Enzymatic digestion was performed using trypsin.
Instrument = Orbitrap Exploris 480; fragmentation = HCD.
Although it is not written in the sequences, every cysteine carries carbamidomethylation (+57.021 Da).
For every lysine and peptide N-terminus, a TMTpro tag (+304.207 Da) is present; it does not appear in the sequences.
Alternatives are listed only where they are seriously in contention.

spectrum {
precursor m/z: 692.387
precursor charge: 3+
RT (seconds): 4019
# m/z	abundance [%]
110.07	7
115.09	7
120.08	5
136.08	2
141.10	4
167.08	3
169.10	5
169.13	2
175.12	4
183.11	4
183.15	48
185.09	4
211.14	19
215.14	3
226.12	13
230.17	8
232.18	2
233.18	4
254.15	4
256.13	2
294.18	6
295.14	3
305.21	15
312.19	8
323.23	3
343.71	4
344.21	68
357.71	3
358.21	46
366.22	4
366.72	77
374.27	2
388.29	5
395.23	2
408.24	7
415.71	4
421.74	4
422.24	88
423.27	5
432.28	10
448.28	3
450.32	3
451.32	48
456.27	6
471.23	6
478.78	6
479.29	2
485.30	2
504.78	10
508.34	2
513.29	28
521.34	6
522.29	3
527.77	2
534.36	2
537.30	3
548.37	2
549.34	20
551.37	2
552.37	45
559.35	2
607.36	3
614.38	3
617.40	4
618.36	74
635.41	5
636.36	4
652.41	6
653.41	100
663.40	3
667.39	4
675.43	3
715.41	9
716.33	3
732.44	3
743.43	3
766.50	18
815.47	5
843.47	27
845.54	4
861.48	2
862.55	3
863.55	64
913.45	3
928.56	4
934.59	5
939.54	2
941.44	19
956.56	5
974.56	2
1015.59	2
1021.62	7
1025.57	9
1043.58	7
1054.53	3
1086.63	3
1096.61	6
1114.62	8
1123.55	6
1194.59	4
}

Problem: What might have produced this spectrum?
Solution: PFS[Phospho]PQLSAPITTK (confidence 99%)

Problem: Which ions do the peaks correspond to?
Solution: y3 = 653.41; b3-H3PO4 = 618.36; y5 = 863.55; y1 = 451.32; internal PI-CO = 183.15; y2 = 552.37; b5-H3PO4 = 843.47; b2 = 549.34; internal PI = 211.14; b5 = 941.44; y4 = 766.50; whole tag = 305.21; internal PQ = 226.12; y5++ = 432.28; b4-H3PO4 = 715.41; b8-H3PO4 = 1114.62; internal PIT = 312.19; y7 = 1021.62; b7-H3PO4 = 1043.58; b7-H2O = 1123.55; internal PIT-H2O = 294.18; a2 = 521.34; b6-H3PO4 = 956.56; imm. F = 120.08; y6 = 934.59; y5-H2O++ = 423.27; y3-H2O = 635.41; internal AP = 169.10; b8-H2O = 1194.59; y5-H2O = 845.54; internal AP-CO = 141.10; b6 = 1054.53; a5 = 913.45; b3 = 716.33; internal IT = 215.14; internal SAP = 256.13; y2-H2O = 534.36; y8-NH3++ = 559.35; a1 = 374.27

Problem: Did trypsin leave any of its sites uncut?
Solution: Count: 0.

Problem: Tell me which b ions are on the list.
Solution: b2, b3, b5 and b6.

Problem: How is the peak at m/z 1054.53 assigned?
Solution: The identity of the m/z 1054.53 peak is b6: the first 6 residues (PFSPQL), charge 1+.

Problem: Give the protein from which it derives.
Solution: MYND-type zinc finger-containing chromatin reader ZMYND8 (ZMYND8, Q9ULU4), residues 493 to 505.